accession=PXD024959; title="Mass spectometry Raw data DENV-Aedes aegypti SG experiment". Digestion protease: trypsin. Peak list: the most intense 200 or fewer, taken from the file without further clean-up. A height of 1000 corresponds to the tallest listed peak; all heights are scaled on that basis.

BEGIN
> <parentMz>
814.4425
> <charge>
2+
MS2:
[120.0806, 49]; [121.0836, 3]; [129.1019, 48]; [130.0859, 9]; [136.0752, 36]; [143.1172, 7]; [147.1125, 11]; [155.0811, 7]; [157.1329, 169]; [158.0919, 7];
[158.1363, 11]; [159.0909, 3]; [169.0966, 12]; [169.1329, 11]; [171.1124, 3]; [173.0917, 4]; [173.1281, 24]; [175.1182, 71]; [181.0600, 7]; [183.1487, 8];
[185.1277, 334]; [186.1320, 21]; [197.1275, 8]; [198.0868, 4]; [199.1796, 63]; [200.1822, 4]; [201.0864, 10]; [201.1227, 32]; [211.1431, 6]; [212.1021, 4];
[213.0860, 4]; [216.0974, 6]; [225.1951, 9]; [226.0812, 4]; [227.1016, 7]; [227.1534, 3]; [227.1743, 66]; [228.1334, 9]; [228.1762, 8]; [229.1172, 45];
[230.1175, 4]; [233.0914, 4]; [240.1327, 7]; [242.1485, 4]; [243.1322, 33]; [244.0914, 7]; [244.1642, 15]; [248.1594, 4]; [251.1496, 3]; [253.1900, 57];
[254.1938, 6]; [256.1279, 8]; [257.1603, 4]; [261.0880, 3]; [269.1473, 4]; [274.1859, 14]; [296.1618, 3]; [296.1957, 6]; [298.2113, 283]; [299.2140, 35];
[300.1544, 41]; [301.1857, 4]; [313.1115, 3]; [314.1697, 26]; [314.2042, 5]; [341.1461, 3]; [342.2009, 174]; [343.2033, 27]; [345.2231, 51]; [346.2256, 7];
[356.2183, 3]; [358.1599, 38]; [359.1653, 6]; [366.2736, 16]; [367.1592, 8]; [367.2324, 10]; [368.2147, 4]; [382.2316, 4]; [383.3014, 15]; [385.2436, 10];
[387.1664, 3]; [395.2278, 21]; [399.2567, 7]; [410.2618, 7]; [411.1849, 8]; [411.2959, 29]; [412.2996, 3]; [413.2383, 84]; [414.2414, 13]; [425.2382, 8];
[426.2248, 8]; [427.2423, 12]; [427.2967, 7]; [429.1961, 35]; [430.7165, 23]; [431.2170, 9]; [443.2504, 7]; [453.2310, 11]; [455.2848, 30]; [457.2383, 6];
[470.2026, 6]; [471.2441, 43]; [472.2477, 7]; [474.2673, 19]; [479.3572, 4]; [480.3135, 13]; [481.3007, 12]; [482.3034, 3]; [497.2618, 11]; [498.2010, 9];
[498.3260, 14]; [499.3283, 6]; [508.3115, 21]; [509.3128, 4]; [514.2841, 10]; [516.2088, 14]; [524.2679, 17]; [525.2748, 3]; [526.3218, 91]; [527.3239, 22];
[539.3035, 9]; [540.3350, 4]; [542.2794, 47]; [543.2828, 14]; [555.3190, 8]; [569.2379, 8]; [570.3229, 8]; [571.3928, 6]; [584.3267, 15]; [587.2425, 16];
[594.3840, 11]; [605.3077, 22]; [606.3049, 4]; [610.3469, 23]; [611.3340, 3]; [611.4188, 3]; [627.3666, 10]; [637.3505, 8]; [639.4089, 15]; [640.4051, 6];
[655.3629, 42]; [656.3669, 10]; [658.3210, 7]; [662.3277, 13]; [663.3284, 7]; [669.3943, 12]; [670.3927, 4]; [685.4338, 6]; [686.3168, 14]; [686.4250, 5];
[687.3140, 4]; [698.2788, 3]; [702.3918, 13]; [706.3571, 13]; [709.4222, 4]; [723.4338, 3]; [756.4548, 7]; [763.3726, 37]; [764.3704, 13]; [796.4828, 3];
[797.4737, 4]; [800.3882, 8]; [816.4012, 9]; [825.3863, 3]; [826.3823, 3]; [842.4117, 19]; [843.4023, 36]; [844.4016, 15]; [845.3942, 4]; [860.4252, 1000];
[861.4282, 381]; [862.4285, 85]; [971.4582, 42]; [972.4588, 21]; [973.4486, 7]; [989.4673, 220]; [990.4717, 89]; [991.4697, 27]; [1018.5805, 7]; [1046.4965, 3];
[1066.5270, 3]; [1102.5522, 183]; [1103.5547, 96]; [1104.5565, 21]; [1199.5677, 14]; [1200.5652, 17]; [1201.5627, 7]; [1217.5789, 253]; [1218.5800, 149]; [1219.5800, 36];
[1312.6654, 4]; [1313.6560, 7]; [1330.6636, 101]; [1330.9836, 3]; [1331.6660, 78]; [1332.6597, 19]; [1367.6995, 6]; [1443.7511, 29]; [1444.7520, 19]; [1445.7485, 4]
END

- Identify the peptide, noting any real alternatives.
  AILLDLEPGTMEAVR (very high)

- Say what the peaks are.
  860.4252 y8, 861.4282 y8 M+1, 185.1277 b2, 298.2113 b3, 1217.5789 y11, 989.4673 y9, 1102.5522 y10, 342.2009 LLD internal, 157.1329 a2, 1218.5800 y11 M+1, 1330.6636 y12, 1103.5547 y10 M+1, 526.3218 b5, 990.4717 y9 M+1, 862.4285 y8 M+2, 1331.6660 y12 M+1, 175.1182 y1, 227.1743 IL internal, 199.1796 IL-28 internal, 345.2231 y3, 229.1172 LD internal, 471.2441 LDLE internal, 971.4582 y9-18, 300.1544 EAV internal, 358.1599 DLE internal, 763.3726 y7, 1219.5800 y11 M+2, 843.4023 y8-17, 299.2140 b3 M+1, 243.1322 LE internal, 201.1227 LD-28 internal, 455.2848 ILLD internal, 1443.7511 y13, 411.2959 b4, 991.4697 y9 M+2, 343.2033 LLD internal M+1, 430.7165 y8^2, 527.3239 b5 M+1, 605.3077 y5, 1104.5565 y10 M+2, 508.3115 b5-18, 186.1320 b2 M+1, 972.4588 y9-18 M+1, 1332.6597 y12 M+2, 474.2673 y4, 842.4117 y8-18, 1444.7520 y13 M+1, 1200.5652 y11-18 M+1, 639.4089 b6, 844.4016 y8-17 M+1, 383.3014 a4, 274.1859 y2, 516.2088 PGTME internal, 1199.5677 y11-18, 498.3260 a5, 706.3571 y6, 764.3704 y7 M+1, 158.1363 a2 M+1, 201.0864 EA internal, 431.2170 y8^2 M+1, 256.1279 PGT internal, 228.1762 IL internal M+1, 143.1172 AV-28 internal, 155.0811 PG internal, 227.1016 EP internal, 472.2477 LDLE internal M+1, 346.2256 y3 M+1, 158.0919 y1-17, 1201.5627 y11-18 M+2, 359.1653 DLE internal M+1, 457.2383 y4-17, 499.3283 a5 M+1, 257.1603 y2-17, 509.3128 b5-18 M+1, 173.0917 EA-28 internal, 200.1822 IL-28 internal M+1, 1445.7485 y13 M+2, 387.1664 PGTM internal, 261.0880 ME internal, 412.2996 b4 M+1, 171.1124 AV internal

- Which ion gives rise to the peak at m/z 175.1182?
  Assignment for m/z 175.1182: y1, i.e. the last residue (R), charge 1+.